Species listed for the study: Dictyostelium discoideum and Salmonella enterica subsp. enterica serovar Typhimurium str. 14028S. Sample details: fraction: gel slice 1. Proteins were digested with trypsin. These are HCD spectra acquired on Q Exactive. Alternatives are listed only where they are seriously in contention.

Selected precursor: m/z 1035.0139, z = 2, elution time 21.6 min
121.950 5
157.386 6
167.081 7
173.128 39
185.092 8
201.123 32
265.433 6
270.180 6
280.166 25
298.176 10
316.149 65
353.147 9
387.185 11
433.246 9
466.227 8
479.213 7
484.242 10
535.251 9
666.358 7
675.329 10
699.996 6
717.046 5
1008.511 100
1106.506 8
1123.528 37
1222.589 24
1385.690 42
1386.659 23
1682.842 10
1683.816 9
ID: SIDAPSIYVDPFENNFIK, 90%
Mods: none
Formula: C96H141N21O30
Calculated monoisotopic mass: 2068.0153 Da
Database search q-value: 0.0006
Taxon: Dictyostelium discoideum
Neutral mass: 2068.013 Da
Fragment ions: 1008.511 [y8] | 1123.528 [y9] | 1222.589 [y10] | 1385.690 [y11] | 1682.842 [y14] | 201.123 [b2] | 316.149 [b3] | 387.185 [b4] | 484.242 [b5] | 1106.506 [y9-NH3] | 466.227 [b5-H2O] | 666.358 [b7-H2O] | 173.128 [a2] | 167.081 [PS-H2O internal] | 185.092 [PS internal] | 280.166 [PSI-H2O internal] | 298.176 [PSI internal] | 675.329 [PSIYVD internal]